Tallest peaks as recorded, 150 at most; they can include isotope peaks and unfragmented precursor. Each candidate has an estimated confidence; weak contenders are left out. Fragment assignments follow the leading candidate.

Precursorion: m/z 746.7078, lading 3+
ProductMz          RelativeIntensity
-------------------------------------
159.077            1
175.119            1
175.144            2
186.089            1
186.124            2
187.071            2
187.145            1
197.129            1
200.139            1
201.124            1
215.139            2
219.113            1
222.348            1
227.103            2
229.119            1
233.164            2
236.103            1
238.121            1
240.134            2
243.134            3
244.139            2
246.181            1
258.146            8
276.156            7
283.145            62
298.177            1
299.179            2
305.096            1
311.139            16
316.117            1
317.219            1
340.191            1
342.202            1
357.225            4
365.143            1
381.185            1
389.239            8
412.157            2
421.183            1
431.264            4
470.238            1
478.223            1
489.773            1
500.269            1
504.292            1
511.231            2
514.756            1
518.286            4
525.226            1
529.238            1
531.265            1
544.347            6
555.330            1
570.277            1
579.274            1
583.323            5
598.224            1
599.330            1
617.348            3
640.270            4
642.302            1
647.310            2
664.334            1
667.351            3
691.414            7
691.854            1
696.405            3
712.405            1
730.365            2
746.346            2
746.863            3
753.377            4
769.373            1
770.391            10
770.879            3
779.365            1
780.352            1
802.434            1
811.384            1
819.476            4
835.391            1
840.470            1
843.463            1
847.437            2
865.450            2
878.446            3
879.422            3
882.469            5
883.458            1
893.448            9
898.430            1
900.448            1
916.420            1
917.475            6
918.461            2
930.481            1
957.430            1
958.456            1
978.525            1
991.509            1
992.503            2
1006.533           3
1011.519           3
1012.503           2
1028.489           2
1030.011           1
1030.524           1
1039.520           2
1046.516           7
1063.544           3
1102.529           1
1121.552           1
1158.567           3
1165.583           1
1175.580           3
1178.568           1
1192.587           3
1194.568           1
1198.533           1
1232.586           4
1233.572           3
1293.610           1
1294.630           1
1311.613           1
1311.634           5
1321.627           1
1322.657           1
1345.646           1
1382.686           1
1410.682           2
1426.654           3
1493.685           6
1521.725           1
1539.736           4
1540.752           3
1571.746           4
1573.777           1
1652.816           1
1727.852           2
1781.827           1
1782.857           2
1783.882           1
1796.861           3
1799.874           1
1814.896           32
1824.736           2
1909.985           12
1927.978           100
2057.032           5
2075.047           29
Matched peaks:
| m/z | ion |
|---|---|
| 159.077 | int GE-CO |
| 187.071 | int GE |
| 201.124 | int LS |
| 215.139 | int EI-CO |
| 227.103 | int PE |
| 229.119 | int VE |
| 243.134 | int EI |
| 244.139 | int SR |
| 258.146 | y2-H2O |
| 276.156 | y2 |
| 283.145 | a2 |
| 311.139 | b2 |
| 342.202 | int VEL |
| 357.225 | int LSR |
| 389.239 | y3 |
| 470.238 | int SRPE |
| 500.269 | y4-H2O |
| 504.292 | int FLSR |
| 514.756 | y8-H2O++ |
| 518.286 | y4 |
| 529.238 | int EFH(ox)V |
| 579.274 | y9-H2O++ |
| 599.330 | y5-H2O |
| 617.348 | y5 |
| 664.334 | y11-H2O++ |
| 667.351 | b5 |
| 753.377 | y6-NH3 |
| 770.391 | y6 |
| 811.384 | b13++ |
| 893.448 | b7 |
| 900.448 | y7-NH3 |
| 916.420 | b15-H2O++ |
| 917.475 | y7 |
| 1006.533 | b8 |
| 1028.489 | y8-H2O |
| 1046.516 | y8 |
| 1063.544 | b9 |
| 1175.580 | y9 |
| 1192.587 | b10 |
| 1232.586 | y10 |
| 1321.627 | b11 |
| 1345.646 | y11 |
| 1571.746 | y13 |
| 1727.852 | y14 |
| 1796.861 | y15-H2O |
| 1814.896 | y15 |
| 1909.985 | y16-H2O |
| 1927.978 | y16 |
| 2057.032 | y17-H2O |
| 2075.047 | y17 |
Proposed peptide: YFLSRPEIGEEFH(ox)VELEK
P(correct): 90%
Next best: none close
Formula: C103H152N24O32 | Precursor error: +0.5 ppm | Observed mass: 2237.102 Da | Residues whose order the peaks leave open: P6-E7, E17-K18

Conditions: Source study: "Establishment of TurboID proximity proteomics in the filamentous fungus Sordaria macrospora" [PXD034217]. The material is from Sordaria macrospora. Cleavage enzyme: trypsin. The instrument used was Q Exactive HF. These are deconvoluted peaks, so an ion of higher charge, the precursor included, can appear at its 1+ m/z.